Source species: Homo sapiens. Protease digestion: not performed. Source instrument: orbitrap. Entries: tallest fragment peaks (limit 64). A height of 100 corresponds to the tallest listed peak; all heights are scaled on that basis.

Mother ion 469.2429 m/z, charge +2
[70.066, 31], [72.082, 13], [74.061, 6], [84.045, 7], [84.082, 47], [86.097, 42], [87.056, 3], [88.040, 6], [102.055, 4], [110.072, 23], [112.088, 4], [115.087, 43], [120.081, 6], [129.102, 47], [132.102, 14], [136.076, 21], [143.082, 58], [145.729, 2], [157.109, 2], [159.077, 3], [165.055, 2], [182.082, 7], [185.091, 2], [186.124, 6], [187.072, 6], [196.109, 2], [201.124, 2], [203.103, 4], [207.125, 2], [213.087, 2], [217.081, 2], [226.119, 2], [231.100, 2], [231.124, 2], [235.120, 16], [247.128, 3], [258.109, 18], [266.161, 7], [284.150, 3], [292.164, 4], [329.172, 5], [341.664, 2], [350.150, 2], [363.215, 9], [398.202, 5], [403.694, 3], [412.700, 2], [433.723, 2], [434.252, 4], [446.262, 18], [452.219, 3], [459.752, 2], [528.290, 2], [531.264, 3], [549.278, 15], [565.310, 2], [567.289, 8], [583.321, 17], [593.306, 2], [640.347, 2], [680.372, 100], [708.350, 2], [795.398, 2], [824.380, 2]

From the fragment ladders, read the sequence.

Precursor neutral mass is 936.471 Da (m/z 469.2429, charge state 2+).

y series, C-terminal end first, starting from the mass of water plus a proton (19.018):
y1 132.102: +113.084 = L/I
y2 247.128: +115.026 = D
y4 446.262: +199.134 = a gap that may be A + K (this step gives no order)
y5 583.321: +137.059 = H
y6 680.372: +97.051 = P
y7 795.398: +115.026 = D
Intact peptide (MH+) less the final y ion: 142.08 = tentatively A + A

b ladder (N-terminus first), start = proton (1.007):
b2 143.082: +142.075 = tentatively A + A
b3 258.109: +115.027 = D

What the steps support is (142.075 Da)DPH(199.134 Da)DL; they leave the rest open. L is written for L/I.

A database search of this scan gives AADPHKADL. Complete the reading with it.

Gap 142.075 -> AA (142.074)
Gap 199.134 -> KA (199.132)
Its calculated mass is 936.466 Da, and the precursor gives 936.471.

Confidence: high, 99%
Matched peaks: imm(P) 70.07; imm(K-NH3) 84.08; imm(L/I) 86.10; imm(D) 88.04; imm(H) 110.07; a2 115.09; y1 132.10; b2 143.08; internal AD-CO 159.08; internal DP-CO 185.09; internal AD 187.07; internal PH-CO 207.13; internal DP 213.09; internal PH 235.12; y2 247.13; b3 258.11; internal HK 266.16; y5^2 292.16; internal PHK 363.22; y7^2 398.20; b8^2 403.69; y8^2 433.72; internal PHKA 434.25; y4 446.26; internal PHKAD 549.28; y5-H2O 565.31; y5 583.32; y6 680.37; y7 795.40